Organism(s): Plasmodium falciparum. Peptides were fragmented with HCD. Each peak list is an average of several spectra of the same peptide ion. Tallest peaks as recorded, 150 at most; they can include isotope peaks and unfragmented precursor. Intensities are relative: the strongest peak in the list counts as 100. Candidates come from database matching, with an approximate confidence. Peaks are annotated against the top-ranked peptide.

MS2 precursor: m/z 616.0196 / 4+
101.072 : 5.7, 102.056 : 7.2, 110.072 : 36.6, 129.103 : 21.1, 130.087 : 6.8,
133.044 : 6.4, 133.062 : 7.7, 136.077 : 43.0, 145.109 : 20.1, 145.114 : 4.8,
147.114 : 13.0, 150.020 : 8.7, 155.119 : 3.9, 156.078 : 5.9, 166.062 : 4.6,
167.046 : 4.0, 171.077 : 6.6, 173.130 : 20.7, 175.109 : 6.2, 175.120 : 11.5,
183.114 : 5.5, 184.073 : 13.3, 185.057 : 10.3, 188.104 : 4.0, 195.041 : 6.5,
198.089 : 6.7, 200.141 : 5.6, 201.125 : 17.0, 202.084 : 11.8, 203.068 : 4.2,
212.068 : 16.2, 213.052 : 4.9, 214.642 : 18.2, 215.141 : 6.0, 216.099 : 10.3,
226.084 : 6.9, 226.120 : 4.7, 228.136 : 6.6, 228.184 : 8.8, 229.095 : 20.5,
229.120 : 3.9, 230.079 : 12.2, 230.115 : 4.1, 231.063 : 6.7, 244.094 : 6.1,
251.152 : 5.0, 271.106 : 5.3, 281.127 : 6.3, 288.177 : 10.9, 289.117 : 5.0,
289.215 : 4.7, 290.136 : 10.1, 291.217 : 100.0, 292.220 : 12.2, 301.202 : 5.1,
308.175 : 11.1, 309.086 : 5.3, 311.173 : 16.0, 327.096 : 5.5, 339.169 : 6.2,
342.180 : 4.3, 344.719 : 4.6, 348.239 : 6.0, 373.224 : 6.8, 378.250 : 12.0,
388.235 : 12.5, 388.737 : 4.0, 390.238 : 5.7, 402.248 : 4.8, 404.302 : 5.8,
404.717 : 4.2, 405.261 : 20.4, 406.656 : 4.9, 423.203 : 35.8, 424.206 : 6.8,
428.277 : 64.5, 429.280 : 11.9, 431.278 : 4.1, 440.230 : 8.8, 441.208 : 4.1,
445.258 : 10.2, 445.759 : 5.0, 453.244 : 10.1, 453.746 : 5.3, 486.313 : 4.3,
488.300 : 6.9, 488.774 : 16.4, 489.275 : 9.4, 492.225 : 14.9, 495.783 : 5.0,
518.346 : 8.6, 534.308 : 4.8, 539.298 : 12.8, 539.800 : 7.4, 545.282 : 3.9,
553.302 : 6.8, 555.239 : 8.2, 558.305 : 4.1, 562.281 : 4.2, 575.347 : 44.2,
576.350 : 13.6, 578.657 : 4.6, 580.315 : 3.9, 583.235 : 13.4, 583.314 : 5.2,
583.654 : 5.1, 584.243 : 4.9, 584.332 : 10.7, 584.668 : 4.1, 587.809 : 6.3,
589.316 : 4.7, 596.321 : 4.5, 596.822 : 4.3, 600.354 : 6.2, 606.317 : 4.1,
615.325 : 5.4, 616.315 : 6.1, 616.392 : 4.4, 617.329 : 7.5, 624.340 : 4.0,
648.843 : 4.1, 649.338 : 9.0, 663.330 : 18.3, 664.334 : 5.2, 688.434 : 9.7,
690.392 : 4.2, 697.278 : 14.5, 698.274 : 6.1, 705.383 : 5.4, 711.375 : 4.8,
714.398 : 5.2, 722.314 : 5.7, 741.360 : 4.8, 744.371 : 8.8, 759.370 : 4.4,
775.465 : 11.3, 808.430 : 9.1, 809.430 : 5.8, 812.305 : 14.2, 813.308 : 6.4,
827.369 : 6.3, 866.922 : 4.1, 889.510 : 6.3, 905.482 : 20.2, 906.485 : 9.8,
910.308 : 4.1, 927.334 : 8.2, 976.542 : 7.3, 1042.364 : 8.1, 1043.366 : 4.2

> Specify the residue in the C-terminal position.
K, that is, lysine.

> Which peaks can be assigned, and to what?
291.217: y1; 428.277: y2; 214.642: y2++; 575.347: y3; 288.177: y3++; 688.434: y4; 344.719: y4++; 775.465: y5; 388.235: y5++; 889.510: y6; 445.258: y6++; 976.542: y7; 488.774: y7++; 539.298: y8++; 596.321: y9++; 308.175: b1; 423.203: b2; 583.235: b3; 697.278: b4; 812.305: b5; 927.334: b6; 1042.364: b7; 587.809: y9-NH3++; 759.370: y12-NH3++; 910.308: b6-NH3; 555.239: a3; 173.130: int(SL-CO); 183.114: int(SL-H2O); 184.073: int(SN-H2O); 188.104: int(NT-CO); 198.089: int(NT-H2O); 201.125: int(SL); 202.084: int(SN); 203.068: int(DD-CO); 216.099: int(NT); 229.095: int(NN); 230.079: int(ND); 231.063: int(DD); 271.106: int(SNS-H2O); 289.117: int(SNS); 110.072: imm H; 133.044: imm C(cam); 136.077: imm Y; 145.109: cleaved tag; 215.141: y2++ 13C; 292.220: y1 13C; 388.737: y5++ 13C; 424.206: b2 13C; 429.280: y2 13C; 445.759: y6++ 13C; 489.275: y7++ 13C; 539.800: y8++ 13C; 576.350: y3 13C; 584.243: b3 13C; 596.822: y9++ 13C; 698.274: b4 13C; 813.308: b5 13C; 1043.366: b7 13C

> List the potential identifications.
  (+144.10)-YDC(+57.02)NDDDNNNTSNSLFHK(+144.10) - 0.99

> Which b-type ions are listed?
b1, b2, b3, b4, b5, b6 and b7.

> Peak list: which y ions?
y1, y2, y3, y4, y5, y6, y7, y8 and y9.

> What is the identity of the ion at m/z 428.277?
m/z 428.277 is assigned as y2, that is, the last 2 residues (HK), charge 1+.